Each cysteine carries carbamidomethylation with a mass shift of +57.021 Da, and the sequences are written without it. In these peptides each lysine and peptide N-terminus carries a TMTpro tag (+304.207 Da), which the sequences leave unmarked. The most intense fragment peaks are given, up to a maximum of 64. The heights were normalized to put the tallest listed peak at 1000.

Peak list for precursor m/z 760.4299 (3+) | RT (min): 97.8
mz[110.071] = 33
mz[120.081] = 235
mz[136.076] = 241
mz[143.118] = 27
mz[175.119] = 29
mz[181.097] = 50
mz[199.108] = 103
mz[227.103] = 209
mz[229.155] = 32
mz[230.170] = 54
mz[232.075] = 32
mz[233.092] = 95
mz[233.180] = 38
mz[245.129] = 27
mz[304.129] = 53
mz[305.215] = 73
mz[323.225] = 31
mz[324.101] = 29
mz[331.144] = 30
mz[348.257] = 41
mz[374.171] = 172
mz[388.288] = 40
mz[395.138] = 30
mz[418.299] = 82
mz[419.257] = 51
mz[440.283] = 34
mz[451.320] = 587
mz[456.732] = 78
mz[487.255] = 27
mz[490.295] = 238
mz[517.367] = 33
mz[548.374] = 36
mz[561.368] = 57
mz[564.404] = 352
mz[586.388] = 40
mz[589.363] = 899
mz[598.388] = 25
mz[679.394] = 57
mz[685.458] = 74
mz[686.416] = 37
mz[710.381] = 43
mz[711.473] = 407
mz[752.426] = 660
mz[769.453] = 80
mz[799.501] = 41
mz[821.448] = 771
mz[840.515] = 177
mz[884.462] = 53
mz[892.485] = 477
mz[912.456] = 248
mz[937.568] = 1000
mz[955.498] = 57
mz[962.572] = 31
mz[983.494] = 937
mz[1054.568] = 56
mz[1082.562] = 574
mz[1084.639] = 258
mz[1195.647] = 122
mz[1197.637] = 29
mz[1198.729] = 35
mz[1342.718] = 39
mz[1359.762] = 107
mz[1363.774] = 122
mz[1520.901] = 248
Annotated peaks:
451.320 y1 +K
564.404 y2 +L
711.473 y3 +F
840.515 y4 +E
937.568 y5 +P
1084.639 y6 +F
419.257 b1 +N
490.295 b2 +A
589.363 b3 +V
752.426 b4 +Y
912.456 b5 +C
983.494 b6 +A
1082.562 b7 +V
1195.647 b8 +I
1342.718 b9 +F
561.368 a3
884.462 a5
955.498 a6
1054.568 a7
199.108 int. PE-CO
227.103 int. PE
232.075 int. CA
245.129 int. FP
324.101 int. YC
331.144 int. CAV
374.171 int. FPE
395.138 int. YCA
487.255 int. IFPE
120.081 immonium F
136.076 immonium Y
305.215 cleaved tag
Putative IDs:
* NAVYCAVIFPEFLK 99%
Formula: C96[13C]14H169N19[15N]4O26S; Mass error: -0.1 ppm; Intensity explained: 73%; Bonds covered: 13 of 13; Source protein: FHF complex subunit HOOK-interacting protein 1B (Fhip1b, Q66H54); Residues: 742-755; Order taken from the database: none

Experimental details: Organism: Rattus norvegicus. Sample conditions: material: hippocampus; time: aged (70 weeks old at start); tmt mix: ethanol gavage and water gavage rats; fraction: 16. Digested with trypsin. Data acquired on Q Exactive HF.